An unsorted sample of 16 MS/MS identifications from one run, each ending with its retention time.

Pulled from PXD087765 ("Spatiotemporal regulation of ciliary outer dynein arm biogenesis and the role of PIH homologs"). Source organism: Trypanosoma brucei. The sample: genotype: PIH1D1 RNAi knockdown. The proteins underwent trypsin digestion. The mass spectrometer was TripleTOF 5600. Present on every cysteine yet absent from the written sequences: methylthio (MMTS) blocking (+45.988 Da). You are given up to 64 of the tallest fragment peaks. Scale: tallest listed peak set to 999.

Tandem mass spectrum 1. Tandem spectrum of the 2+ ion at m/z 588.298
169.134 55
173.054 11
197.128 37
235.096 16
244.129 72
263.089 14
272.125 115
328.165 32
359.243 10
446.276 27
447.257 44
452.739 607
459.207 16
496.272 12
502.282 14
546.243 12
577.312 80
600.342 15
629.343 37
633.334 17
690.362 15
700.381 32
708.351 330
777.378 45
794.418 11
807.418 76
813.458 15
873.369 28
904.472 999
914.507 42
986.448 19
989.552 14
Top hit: DGVPVMMSIAR
Posterior probability: 0.99
Competing matches: nothing close
Ion assignments: y8 (904.47), y8++ (452.74), y6 (708.35), b3 (272.13), y5 (577.31), y7 (807.42), a3 (244.13), int VP-CO (169.13), int VP (197.13), int PVM (328.17), y4 (446.28), int MM-CO (235.10), int PVMM (459.21), int MM (263.09), y9++ (502.28), int PVMMS (546.24), b2 (173.05), y3 (359.24)
Eluted at 38.9 min

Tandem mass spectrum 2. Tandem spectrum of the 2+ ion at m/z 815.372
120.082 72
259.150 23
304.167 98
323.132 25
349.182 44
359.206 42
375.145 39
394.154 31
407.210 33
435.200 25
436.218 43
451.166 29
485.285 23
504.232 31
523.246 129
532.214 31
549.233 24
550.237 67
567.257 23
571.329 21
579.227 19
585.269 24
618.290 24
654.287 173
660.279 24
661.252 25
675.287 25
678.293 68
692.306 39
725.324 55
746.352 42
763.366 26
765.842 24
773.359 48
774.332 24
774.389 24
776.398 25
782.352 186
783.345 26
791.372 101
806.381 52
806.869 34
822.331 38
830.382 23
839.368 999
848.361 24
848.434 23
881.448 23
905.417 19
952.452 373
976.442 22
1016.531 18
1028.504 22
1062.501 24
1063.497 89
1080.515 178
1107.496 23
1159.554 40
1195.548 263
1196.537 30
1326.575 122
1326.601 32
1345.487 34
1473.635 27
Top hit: VGFMDQLGGAMSSSSR
Posterior probability: 0.99
Competing matches: nothing close
Ion assignments: y9 (839.37), y10 (952.45), y12 (1195.55), y8 (782.35), y11 (1080.52), y6 (654.29), y5 (523.25), y13 (1326.58), b7 (791.37), b3 (304.17), y11-NH3 (1063.50), immonium F (120.08), b6 (678.29), b5 (550.24), y7 (725.32), p-H2O++ (806.38), b7-H2O (773.36), y3 (349.18), y4 (436.22), y9-NH3 (822.33), p-NH3++ (806.87), a4 (407.21), b5-H2O (532.21), y12 isotope (1196.54), int GFMD (451.17), y14 (1473.64), y8 isotope (783.35), b4 (435.20), b6-NH3 (661.25), b6-H2O (660.28), y15++ (765.84), y11-H2O (1062.50), b11 (1107.50), b8-H2O (830.38), b10 (976.44), b9 (905.42)
Eluted at 43.6 min

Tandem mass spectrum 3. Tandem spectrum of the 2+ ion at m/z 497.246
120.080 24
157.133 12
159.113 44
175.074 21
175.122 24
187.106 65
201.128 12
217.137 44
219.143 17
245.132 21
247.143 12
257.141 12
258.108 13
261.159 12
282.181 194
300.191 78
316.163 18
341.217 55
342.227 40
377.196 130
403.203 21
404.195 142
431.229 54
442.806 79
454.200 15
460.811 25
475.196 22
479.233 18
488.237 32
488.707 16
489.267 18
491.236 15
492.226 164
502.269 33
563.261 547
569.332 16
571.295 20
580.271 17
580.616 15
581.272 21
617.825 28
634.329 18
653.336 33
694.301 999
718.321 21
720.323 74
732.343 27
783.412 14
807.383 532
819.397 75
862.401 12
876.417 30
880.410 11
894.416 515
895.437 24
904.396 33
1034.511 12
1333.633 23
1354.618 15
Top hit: VSIMADAMR
Posterior probability: 0.99
Competing matches: nothing close
Ion assignments: y6 (694.30), y5 (563.26), y7 (807.38), y8 (894.42), b3-H2O (282.18), y4 (492.23), y7++ (404.20), y3 (377.20), b3 (300.19), b2 (187.11), b4 (431.23), a2 (159.11), int IM-CO (217.14), b5 (502.27), p-H2O++ (488.24), y8-H2O (876.42), y1 (175.12), y4-NH3 (475.20), int IM (245.13), int SIMA (403.20), int IMA (316.16), int ADA (258.11)
Eluted at 25.4 min

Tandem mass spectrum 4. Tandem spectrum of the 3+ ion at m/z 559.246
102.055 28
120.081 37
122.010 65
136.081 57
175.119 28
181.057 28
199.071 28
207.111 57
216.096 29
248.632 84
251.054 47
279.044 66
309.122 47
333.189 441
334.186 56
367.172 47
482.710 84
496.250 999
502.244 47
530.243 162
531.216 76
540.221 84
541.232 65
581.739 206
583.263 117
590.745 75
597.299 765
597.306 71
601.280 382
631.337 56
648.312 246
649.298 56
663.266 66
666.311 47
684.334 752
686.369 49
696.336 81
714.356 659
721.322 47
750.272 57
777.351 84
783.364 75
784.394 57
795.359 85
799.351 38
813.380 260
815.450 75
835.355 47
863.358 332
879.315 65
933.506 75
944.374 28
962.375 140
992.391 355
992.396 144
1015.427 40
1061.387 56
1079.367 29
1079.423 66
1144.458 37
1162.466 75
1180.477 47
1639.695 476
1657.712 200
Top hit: SFSHAALCESTYSAR
Posterior probability: 0.99
Competing matches: nothing close
Ion assignments: y4 (496.25), y5 (597.30), y6 (684.33), b7 (714.36), y3 (333.19), b6 (601.28), b8 (863.36), y7 (813.38), b11-H2O++ (581.74), b5 (530.24), b9 (992.40), y8 (962.38), b6-H2O (583.26), y7-H2O (795.36), y4++ (248.63), b10++ (540.22), b7-H2O (696.34), b10-H2O++ (531.22), b11++ (590.75), b11-H2O (1162.47), b10 (1079.42), int CE (279.04), b12-H2O++ (663.27), a2 (207.11), a7 (686.37), int CE-CO (251.05), int SHAA (367.17), a5 (502.24), y6-H2O (666.31), y13++ (721.32), a8 (835.36), b11 (1180.48), immonium F (120.08), immonium E (102.06), y1 (175.12), y8-H2O (944.37)
Eluted at 26.6 min

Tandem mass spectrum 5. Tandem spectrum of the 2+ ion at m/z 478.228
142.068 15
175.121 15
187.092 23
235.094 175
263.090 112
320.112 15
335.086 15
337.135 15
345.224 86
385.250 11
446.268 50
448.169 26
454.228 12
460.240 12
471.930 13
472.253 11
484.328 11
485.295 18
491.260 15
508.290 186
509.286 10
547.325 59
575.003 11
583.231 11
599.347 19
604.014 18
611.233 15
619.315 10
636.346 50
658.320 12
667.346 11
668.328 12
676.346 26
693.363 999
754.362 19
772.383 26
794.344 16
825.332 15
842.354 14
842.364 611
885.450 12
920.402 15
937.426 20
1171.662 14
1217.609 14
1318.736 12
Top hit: LCGQYGLR
Posterior probability: 0.99
Competing matches: nothing close
Ion assignments: y6 (693.36), y7 (842.36), y4 (508.29), a2 (235.09), b2 (263.09), y3 (345.22), y5 (636.35), b4 (448.17), y6-NH3 (676.35), y1 (175.12), int CGQ (335.09), b5 (611.23), y4-NH3 (491.26), y7-NH3 (825.33), b3 (320.11), a5 (583.23), y4 isotope (509.29), y5-NH3 (619.32)
Eluted at 28.2 min

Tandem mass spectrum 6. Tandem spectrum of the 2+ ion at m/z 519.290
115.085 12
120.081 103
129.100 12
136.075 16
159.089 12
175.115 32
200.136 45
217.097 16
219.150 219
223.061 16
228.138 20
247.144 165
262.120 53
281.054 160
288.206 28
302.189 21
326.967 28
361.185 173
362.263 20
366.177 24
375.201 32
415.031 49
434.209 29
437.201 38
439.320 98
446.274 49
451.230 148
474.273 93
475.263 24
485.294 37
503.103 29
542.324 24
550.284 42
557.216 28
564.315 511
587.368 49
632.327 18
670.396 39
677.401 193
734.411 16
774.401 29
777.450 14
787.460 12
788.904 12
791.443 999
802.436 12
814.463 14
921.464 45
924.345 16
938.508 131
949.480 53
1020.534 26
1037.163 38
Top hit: VFNIIFER
Posterior probability: 0.99
Competing matches: nothing close
Ion assignments: y6 (791.44), y4 (564.32), a2 (219.15), y5 (677.40), b3 (361.19), b2 (247.14), y3 (451.23), y7 (938.51), immonium F (120.08), b4 (474.27), int FN (262.12), a4 (446.27), int NI-CO (200.14), y1 (175.12), int FNI (375.20), y3-NH3 (434.21), int NI (228.14), b6 (734.41)
Eluted at 43.9 min

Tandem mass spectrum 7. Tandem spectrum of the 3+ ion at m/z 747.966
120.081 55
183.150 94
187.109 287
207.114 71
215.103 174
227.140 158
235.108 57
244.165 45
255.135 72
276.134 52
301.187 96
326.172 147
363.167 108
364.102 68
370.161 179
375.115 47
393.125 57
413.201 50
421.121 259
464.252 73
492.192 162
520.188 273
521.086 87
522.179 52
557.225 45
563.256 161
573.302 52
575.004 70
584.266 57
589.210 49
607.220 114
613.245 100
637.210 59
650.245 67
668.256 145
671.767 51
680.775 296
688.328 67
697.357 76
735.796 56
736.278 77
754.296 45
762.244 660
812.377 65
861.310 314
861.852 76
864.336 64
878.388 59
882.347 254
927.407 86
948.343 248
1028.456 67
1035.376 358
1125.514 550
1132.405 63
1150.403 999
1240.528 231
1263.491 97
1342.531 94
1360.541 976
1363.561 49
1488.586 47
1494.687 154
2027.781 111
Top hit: DVCGVSFQPIDSSVCCYGPK
Posterior probability: 0.99
Competing matches: nothing close
Ion assignments: y10 (1150.40), y12 (1360.54), y6 (762.24), y9 (1035.38), y7 (861.31), y12++ (680.78), a2 (187.11), b5 (520.19), b4 (421.12), b8 (882.35), y8 (948.34), b2 (215.10), a5 (492.19), y2-NH3 (227.14), int PID (326.17), b6 (607.22), y18 (2027.78), int SFQ (363.17), y5 (613.25), y11 (1263.49), y3 (301.19), y12-H2O (1342.53), b7-H2O (736.28), y15++ (861.85), y4 (464.25), int SF-CO (207.11), b3 (364.10), b8-H2O (864.34), y10-H2O (1132.41), int SF (235.11), a4 (393.13), y13-H2O++ (735.80), immonium F (120.08), int FQ (276.13), y12-H2O++ (671.77), int PIDS (413.20), b13-H2O (1363.56), b6-H2O (589.21), y13 (1488.59), y2 (244.17), b7 (754.30)
Eluted at 62.5 min

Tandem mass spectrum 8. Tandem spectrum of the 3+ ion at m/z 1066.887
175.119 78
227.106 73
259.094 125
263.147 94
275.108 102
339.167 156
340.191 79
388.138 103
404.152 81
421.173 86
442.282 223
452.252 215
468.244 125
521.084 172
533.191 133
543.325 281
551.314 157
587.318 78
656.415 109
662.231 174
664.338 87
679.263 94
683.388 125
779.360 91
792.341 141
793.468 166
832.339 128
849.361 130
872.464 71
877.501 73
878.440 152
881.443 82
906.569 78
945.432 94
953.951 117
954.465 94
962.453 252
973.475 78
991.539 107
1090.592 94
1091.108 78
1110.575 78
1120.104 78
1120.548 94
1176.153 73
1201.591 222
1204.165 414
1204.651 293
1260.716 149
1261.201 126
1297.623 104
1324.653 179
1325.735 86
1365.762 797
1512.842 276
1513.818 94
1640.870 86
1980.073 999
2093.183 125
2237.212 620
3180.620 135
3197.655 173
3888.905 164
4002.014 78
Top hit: QYEEELGIGSIPELQFPFNTLHITPVAR
Posterior probability: 0.99
Competing matches: nothing close
Ion assignments: y17 (1980.07), y12 (1365.76), y20 (2237.21), y22++ (1204.17), y22++ isotope (1204.65), y5 (543.33), y13 (1512.84), b8 (962.45), y4 (442.28), b11-H2O (1201.59), b5-NH3 (662.23), y7 (793.47), y23++ (1260.72), b6 (792.34), b4-NH3 (533.19), b7 (849.36), b7-NH3 (832.34), y23++ isotope (1261.20), int EE (259.09), int PELQ (468.24), y12++ (683.39), y18 (2093.18), y6 (656.42), int EEE (388.14), b2-NH3 (275.11), b5 (679.26), y19++ (1090.59), b8-NH3 (945.43), b3 (421.17), y14 (1640.87), b3-NH3 (404.15), int IPE (340.19), y19++ isotope (1091.11), y8 (906.57), y20-NH3++ (1110.58), y1 (175.12), int PE (227.11), y15++ (877.50)
Eluted at 60.8 min

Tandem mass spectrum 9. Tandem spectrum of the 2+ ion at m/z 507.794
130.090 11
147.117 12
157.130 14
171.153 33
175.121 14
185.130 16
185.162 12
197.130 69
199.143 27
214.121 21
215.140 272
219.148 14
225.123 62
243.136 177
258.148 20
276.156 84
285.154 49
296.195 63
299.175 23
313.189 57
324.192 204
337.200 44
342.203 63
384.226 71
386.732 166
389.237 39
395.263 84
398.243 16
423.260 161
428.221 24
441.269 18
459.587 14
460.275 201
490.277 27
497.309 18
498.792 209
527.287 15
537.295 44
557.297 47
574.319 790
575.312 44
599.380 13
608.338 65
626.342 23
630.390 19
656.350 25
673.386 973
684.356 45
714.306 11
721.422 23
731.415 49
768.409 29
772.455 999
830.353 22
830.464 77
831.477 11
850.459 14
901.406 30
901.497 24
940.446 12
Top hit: EIVVNAIEK
Posterior probability: 0.99
Competing matches: nothing close
Ion assignments: y7 (772.46), y6 (673.39), y5 (574.32), a2 (215.14), p-H2O++ (498.79), b3-H2O (324.19), y4 (460.28), b2 (243.14), y7++ (386.73), b4-H2O (423.26), y2 (276.16), int VVNA (384.23), b6-H2O (608.34), b3 (342.20), b2-H2O (225.12), int VVN (313.19), int VNA (285.15), y5-NH3 (557.30), b5-H2O (537.30), y6++ (337.20), y3 (389.24), int VV (199.14), y6-NH3 (656.35), int NAI (299.18), b6 (626.34), b7-H2O (721.42), int VN (214.12), y2-H2O (258.15), b4 (441.27), int AI (185.13), int VNAI (398.24), b8-H2O (850.46), int AI-CO (157.13), y1 (147.12), y1-NH3 (130.09)
Eluted at 21.1 min

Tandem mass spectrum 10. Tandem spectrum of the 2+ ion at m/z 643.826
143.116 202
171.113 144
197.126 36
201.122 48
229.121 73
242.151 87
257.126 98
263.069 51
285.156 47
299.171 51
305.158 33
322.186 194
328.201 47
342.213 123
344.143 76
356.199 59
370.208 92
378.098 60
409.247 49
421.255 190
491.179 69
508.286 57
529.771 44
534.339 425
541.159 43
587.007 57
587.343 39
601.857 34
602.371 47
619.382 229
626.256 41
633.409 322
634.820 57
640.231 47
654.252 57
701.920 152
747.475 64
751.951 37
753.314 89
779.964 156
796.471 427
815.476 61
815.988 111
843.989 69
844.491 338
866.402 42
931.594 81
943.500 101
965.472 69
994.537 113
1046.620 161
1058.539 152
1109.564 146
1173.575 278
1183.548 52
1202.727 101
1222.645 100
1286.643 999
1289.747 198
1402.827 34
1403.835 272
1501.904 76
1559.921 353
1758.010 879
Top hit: IDDM[Oxidation]YVLVFR
Posterior probability: 0.99
Competing matches: nothing close
Ion assignments: p (1286.64), y6 (796.47), y4 (534.34), y5 (633.41), y9 (1173.58), y2 (322.19), y3 (421.26), y8 (1058.54), y9-CH4SO (1109.56), y8-CH4SO (994.54), y7 (943.50), b6 (753.31), b3 (344.14), b2 (229.12), b8 (965.47), b4 (491.18), int DDM[Oxidation] (378.10), p-H2O++ (634.82), b5 (654.25), a2 (201.12), y8++ (529.77), int DDM[Oxidation]Y (541.16), b7 (866.40), a5 (626.26), y2-NH3 (305.16)
Eluted at 45.4 min

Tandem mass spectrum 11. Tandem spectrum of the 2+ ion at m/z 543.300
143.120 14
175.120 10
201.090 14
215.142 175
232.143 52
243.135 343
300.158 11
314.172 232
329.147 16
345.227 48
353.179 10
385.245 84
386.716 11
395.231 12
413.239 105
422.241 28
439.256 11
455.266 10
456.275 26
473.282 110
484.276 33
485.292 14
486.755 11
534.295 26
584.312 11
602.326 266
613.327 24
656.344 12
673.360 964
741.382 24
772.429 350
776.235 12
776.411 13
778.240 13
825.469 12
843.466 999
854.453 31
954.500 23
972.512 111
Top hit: LEAVAEQLGR
Posterior probability: 0.99
Competing matches: nothing close
Ion assignments: y8 (843.47), y6 (673.36), y7 (772.43), b2 (243.14), y5 (602.33), b3 (314.17), a2 (215.14), y9 (972.51), y4 (473.28), b4 (413.24), a4 (385.25), y2 (232.14), y3 (345.23), b5 (484.28), b8 (854.45), y8++ (422.24), a5 (456.28), p-H2O++ (534.30), b6 (613.33), b7 (741.38), y9-H2O (954.50), int AEQ (329.15), int EA (201.09), b4-H2O (395.23), y6-NH3 (656.34), y8-H2O (825.47), int EAV (300.16), y9++ (486.76), y5-H2O (584.31), y7++ (386.72), y1 (175.12), y4-H2O (455.27)
Eluted at 20.8 min

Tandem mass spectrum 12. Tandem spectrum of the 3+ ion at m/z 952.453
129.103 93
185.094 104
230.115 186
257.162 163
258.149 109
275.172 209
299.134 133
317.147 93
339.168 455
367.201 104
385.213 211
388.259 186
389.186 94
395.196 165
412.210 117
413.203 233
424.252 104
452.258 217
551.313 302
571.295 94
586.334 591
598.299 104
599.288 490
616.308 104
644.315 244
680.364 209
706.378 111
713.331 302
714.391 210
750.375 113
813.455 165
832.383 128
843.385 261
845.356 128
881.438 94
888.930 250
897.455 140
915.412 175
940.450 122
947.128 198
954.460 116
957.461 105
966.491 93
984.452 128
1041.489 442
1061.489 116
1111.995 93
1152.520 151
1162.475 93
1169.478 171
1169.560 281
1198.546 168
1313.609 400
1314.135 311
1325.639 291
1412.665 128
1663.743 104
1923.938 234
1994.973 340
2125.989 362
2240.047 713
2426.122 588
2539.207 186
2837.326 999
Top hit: QTSLWNMAFLNHSGVQGSFCNVIQK
Posterior probability: 0.99
Competing matches: nothing close
Ion assignments: y20 (2240.05), y21 (2426.12), b5-NH3 (599.29), y9 (1041.49), y23++ (1313.61), y19 (2125.99), y18 (1994.97), b6-NH3 (713.33), y12 (1325.64), y10 (1169.56), b7-H2O (843.39), y16++ (888.93), y17 (1923.94), b4-NH3 (413.20), y2 (275.17), b2 (230.12), y3 (388.26), y22 (2539.21), b8-NH3 (915.41), y2-H2O (257.16), y10-NH3 (1152.52), y7 (897.46), b3-H2O (299.13), y15++ (832.38), y13 (1412.67), y8 (984.45), b4-H2O (412.21), b9-H2O (1061.49), y6 (750.38), y2-NH3 (258.15), b5-H2O (598.30), b5 (616.31), y15 (1663.74), y1-H2O (129.10), b3 (317.15), y20-NH3++ (1112.00)
Eluted at 56.9 min

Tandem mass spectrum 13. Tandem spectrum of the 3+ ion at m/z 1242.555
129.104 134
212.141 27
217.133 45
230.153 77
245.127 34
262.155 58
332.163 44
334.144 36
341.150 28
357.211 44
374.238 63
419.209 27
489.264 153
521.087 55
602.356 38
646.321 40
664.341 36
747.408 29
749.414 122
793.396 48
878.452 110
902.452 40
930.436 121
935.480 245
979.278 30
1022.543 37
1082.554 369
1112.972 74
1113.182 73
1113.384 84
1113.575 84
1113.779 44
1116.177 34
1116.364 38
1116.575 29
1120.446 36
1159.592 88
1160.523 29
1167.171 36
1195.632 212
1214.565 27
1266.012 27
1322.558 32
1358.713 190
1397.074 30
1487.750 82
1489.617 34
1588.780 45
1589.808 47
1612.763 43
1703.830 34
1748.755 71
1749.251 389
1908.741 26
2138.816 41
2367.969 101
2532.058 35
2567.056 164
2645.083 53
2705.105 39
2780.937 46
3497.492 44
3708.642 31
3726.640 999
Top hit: TKPFSSVQFHPEGCCGPQDTEYLFGEFIDQVK
Posterior probability: 0.99
Competing matches: nothing close
Ion assignments: y9 (1082.55), y8 (935.48), y10 (1195.63), y11 (1358.71), y22 (2567.06), y4 (489.26), y1-H2O (129.10), y6 (749.41), y7 (878.45), b21 (2367.97), b10 (1159.59), y12 (1487.75), b2 (230.15), y30++ (1748.76), y3 (374.24), y13 isotope (1589.81), y13 (1588.78), int PF-CO (217.13), int PFS (332.16), y3-NH3 (357.21), int PFSSVQ (646.32), y5 (602.36), b9 (1022.54), int FGE (334.14), int PF (245.13), y14 (1703.83), b23++ (1322.56), b7 (747.41), int PQD (341.15), b2-H2O (212.14), b22++ (1266.01)
Eluted at 60.7 min

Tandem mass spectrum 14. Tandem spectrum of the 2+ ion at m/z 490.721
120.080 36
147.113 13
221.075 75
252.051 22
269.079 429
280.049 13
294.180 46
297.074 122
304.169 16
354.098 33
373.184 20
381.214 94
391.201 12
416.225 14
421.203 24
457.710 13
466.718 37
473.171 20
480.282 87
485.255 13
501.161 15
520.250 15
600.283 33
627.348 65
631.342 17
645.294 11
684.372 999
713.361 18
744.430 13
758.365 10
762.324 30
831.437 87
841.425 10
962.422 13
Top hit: CFGFVSFK
Posterior probability: 0.99
Competing matches: nothing close
Ion assignments: y6 (684.37), a2 (269.08), b2 (297.07), y3 (381.21), y7 (831.44), y4 (480.28), y5 (627.35), y2 (294.18), immonium F (120.08), b3 (354.10), a4 (473.17), int GFV (304.17), b4 (501.16), y7++ (416.23), y1 (147.11), int GFVS (391.20)
Eluted at 47.9 min

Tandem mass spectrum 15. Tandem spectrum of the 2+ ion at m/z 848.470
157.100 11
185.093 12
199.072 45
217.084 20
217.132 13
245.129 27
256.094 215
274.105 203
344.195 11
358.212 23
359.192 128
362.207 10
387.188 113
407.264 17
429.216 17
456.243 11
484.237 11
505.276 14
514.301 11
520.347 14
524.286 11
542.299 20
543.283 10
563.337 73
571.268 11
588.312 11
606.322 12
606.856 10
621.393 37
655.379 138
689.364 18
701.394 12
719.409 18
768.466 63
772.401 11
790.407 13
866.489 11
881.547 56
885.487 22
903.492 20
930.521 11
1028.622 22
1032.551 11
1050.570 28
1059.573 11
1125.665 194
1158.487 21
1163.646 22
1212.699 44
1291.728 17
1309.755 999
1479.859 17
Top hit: DTGLPSPFLFTLFLK
Posterior probability: 0.99
Competing matches: nothing close
Ion assignments: y11 (1309.76), b3-H2O (256.09), b3 (274.11), y9 (1125.67), y11++ (655.38), a4 (359.19), b4 (387.19), y9++ (563.34), y6 (768.47), y7 (881.55), b2-H2O (199.07), y10 (1212.70), y5 (621.39), int PF (245.13), int PFL (358.21), y8 (1028.62), int PSPFL (542.30), b2 (217.08), int PSPFLF (689.36), int PFLFTL (719.41), int PSPF (429.22), y3 (407.26), y13 (1479.86), y11-H2O (1291.73), int PFLF (505.28), y4 (520.35), int PF-CO (217.13), int PFLFT (606.32), int PS (185.09), int PS-CO (157.10), a5 (456.24), b6 (571.27), b5 (484.24), int LFT-H2O (344.20), y10++ (606.86), a6 (543.28), int LFT (362.21)
Eluted at 67.8 min

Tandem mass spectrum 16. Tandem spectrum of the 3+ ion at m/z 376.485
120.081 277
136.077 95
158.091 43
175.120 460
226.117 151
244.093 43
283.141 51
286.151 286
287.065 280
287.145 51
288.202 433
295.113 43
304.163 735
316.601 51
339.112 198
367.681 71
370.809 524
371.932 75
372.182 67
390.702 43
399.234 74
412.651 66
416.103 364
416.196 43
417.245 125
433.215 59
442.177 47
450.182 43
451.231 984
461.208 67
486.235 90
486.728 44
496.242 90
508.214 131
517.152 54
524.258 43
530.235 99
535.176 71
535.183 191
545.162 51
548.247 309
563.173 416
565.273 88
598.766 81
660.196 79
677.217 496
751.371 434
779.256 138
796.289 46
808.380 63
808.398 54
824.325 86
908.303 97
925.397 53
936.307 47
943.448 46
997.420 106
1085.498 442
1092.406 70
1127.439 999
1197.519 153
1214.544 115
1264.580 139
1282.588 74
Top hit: CHEFNFER
Posterior probability: 0.99
Competing matches: nothing close
Ion assignments: p (1127.44), y3 (451.23), y2 (304.16), p-NH3+++ (370.81), b5 (677.22), y1 (175.12), b4 (563.17), b3 (416.10), y4-NH3 (548.25), y2-H2O (286.15), b2 (287.07), immonium F (120.08), b5++ (339.11), a4 (535.18), y3++ (226.12), y4 (565.27), b5-NH3 (660.20), b6++ (412.65), y3-H2O (433.22), y4++ (283.14), b4-H2O (545.16), b7-NH3 (936.31), y1-NH3 (158.09)
Eluted at 20.8 min